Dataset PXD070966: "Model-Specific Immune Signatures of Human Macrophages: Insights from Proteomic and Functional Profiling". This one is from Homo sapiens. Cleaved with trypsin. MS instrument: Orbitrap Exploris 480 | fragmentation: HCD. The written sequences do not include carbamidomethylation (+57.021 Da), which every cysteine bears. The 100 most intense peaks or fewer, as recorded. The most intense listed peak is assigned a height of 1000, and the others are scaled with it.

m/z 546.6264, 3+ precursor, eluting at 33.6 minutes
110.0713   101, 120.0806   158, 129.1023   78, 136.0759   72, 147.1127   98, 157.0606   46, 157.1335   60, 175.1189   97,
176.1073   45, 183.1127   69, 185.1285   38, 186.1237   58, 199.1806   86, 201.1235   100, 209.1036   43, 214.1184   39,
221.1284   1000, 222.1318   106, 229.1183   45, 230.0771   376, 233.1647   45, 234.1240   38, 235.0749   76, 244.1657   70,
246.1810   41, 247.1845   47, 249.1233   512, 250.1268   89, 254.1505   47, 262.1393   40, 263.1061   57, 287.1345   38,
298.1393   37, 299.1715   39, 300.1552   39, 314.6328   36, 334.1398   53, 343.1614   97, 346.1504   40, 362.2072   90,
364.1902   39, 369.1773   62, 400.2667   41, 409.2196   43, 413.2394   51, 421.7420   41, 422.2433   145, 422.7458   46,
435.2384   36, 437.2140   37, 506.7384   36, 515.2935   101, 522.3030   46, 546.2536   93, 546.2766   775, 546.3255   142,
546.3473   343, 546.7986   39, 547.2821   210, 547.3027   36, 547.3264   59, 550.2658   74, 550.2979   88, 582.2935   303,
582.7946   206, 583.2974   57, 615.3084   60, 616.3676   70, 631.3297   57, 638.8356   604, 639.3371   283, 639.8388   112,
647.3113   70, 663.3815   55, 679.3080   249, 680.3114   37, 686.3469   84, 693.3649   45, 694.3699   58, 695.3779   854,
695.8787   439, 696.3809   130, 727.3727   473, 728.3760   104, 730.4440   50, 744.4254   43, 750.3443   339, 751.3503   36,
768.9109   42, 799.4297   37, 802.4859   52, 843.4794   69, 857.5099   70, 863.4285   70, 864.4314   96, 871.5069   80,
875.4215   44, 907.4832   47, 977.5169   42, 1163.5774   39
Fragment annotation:
y1 +K: 147.1127
y2 +P: 244.1657
y3 +R: 400.2667
y4 +D: 515.2935
y6 +PD: 727.3727
y6 2+: 364.1902
y7 +H: 864.4314
y8 +L: 977.5169
y10 +GE: 1163.5774
y10 2+: 582.2935
y11 2+ +I: 638.8356
y12 2+ +I: 695.3779
y13 2+ +F: 768.9109
b2 +TF: 249.1233
b3 +I: 362.2072
y1-H2O: 129.1023
a2: 221.1284
int. IGE: 300.1552
int. IIGE: 413.2394
int. GELH: 437.2140
imm(H): 110.0713
imm(F): 120.0806
a2 M+1: 222.1318
b2 M+1: 250.1268
y10 2+ M+1: 582.7946
y10 2+ M+2: 583.2974
y11 2+ M+1: 639.3371
y11 2+ M+2: 639.8388
y12 2+ M+1: 695.8787
y12 2+ M+2: 696.3809
y6 M+1: 728.3760
Sequence: TFIIGELHPDDRPK
Match probability: 0.99
Alternative assignments: none
Formula: C74H116N20O22 | Error: +0.0 ppm | From protein: Cytochrome b5 (CYB5A, P00167) | Protein positions: 78-91 | Observed mass: 1636.857 Da